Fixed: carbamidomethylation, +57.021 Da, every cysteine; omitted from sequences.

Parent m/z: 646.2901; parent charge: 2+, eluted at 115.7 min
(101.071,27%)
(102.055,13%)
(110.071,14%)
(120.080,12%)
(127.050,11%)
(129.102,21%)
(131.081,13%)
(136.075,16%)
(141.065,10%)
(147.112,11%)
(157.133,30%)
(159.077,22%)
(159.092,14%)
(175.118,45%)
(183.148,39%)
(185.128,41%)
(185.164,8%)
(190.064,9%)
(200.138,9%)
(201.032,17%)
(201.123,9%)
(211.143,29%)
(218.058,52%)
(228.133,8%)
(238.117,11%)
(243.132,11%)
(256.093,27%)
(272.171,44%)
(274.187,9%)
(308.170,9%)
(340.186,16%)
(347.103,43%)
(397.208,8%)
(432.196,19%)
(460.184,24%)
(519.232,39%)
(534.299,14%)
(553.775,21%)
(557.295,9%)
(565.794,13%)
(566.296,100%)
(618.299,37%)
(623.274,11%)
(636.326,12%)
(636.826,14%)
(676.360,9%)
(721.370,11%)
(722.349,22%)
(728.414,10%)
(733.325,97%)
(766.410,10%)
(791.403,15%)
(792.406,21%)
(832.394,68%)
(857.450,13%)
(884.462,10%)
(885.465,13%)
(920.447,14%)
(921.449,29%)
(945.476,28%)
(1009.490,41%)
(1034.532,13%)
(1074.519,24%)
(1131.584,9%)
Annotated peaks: 102.055 is imm E, 175.118 is y1, 190.064 is a2, 218.058 is b2, 272.171 is y2, 347.103 is b3, 432.196 is y3, 460.184 is b4, 519.232 is y4, 618.299 is y5, 733.325 is y6, 832.394 is y7, 945.476 is y8, 1074.519 is y9
Ranked matches:
  GCELVDVSCPR	very high, 99%
Formula: C51H86N16O19S2 | Calculated monoisotopic mass: 1290.5697 Da | Error: -3.1 ppm | Explained intensity: 38% | Backbone bonds with an ion: 9 of 10 | Measured neutral mass: 1290.566 Da | Peptide ends: one end was not made by the enzyme

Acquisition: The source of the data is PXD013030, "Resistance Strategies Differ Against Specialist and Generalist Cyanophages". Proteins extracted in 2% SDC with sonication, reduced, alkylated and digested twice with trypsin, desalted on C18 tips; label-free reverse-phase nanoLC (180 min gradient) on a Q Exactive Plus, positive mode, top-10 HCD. Sample conditions: organism: Synechococcus; treatment: cyanophage infection. The digestion used trypsin. Dissociation method: HCD.